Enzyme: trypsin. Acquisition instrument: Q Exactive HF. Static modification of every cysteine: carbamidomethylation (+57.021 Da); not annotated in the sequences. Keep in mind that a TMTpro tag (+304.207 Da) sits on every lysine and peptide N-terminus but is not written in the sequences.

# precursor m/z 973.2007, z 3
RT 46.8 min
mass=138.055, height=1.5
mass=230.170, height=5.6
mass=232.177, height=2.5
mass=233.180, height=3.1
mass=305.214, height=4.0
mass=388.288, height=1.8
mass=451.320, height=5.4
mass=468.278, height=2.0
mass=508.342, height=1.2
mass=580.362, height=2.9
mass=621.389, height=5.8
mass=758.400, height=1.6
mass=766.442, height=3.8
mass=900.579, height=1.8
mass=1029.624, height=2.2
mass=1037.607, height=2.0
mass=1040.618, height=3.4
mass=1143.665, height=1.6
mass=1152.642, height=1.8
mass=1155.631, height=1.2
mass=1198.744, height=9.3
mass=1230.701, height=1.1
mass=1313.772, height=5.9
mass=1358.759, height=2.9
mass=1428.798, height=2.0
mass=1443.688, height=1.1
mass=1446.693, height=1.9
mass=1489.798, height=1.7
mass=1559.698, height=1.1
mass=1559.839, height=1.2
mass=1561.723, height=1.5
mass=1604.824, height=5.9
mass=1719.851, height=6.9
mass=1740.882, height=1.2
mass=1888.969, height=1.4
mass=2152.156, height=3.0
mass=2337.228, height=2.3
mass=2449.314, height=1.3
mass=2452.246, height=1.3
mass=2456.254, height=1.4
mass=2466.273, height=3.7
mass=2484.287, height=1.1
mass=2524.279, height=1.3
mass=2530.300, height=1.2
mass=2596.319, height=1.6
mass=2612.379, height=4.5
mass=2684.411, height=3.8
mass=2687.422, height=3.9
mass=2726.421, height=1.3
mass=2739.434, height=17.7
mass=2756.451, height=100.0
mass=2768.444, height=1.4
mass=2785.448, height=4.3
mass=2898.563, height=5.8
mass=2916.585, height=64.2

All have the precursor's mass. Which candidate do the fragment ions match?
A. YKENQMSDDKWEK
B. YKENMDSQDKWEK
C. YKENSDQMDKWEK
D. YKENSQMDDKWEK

Result: D, YKENSQMDDKWEK. b and y ions that find a matching peak: 15 for A, 13 for B, 14 for C and 18 for D.

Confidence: 0.99
What each peak is:
305.214  whole tag
451.320  y1
468.278  b1
580.362  y2
766.442  y3
900.579  b2
1029.624  b3
1143.665  b4
1198.744  y4
1230.701  b5
1313.772  y5
1358.759  b6
1428.798  y6
1489.798  b7
1559.839  y7
1604.824  b8
1719.851  b9
1888.969  y10
2152.156  b10